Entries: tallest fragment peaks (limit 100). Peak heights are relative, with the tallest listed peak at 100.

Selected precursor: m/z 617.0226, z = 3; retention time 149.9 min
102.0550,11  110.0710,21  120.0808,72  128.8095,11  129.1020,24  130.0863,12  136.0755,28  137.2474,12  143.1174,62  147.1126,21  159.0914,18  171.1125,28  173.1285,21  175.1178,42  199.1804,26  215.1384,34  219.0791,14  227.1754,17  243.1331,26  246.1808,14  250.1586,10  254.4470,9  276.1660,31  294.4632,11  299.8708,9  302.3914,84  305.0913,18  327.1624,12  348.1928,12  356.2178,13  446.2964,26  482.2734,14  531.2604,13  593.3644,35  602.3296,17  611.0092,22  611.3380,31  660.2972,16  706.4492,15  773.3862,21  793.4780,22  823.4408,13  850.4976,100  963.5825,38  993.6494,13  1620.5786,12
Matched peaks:
ion	m/z
a1	102.0550
F immonium	120.0808
y1-H2O	129.1020
y1-NH3	130.0863
int(GI-CO)	143.1174
y1	147.1126
int(GI)	171.1125
int(LL-CO)	199.1804
a2	215.1384
int(LL)	227.1754
b2	243.1331
y2	246.1808
int(C[Carbamidomethyl]SG)	305.0913
int(SIF)	348.1928
b3	356.2178
y4	446.2964
y5	593.3644
y6	706.4492
b7	773.3862
y7	793.4780
y8	850.4976
y9	963.5825
Best match: ELLIC[Carbamidomethyl]SGILGSIFSIVK
Est. probability: 99%
Other candidates: n/a
PTMs: carbamidomethylation on C5 | Elemental formula: C85H145N19O24S | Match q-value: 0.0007 | Neutral mass: 1848.046 Da

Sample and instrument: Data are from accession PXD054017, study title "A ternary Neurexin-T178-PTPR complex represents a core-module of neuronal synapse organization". Species listed for the study: Mus musculus and Rattus norvegicus. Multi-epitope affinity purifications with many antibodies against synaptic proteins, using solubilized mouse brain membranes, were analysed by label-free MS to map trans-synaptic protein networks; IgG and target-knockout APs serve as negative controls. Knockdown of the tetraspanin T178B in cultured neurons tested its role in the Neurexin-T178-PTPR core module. Brain or neuron membrane fractions solubilized in CL-91, affinity-purified, run briefly on SDS-PAGE, lanes cut in two sections, in-gel trypsin digest; nanoLC C18, acetic acid/acetonitrile gradient, Orbitrap Elite (CID top10) or Q Exactive HF-X (HCD top25), positive mode. Sample conditions: material: brain membrane fraction; treatment: none (input membranes); method: Q Exactive HF-X, HCD top25. Cleavage enzyme: trypsin. Fragmentation mode: HCD.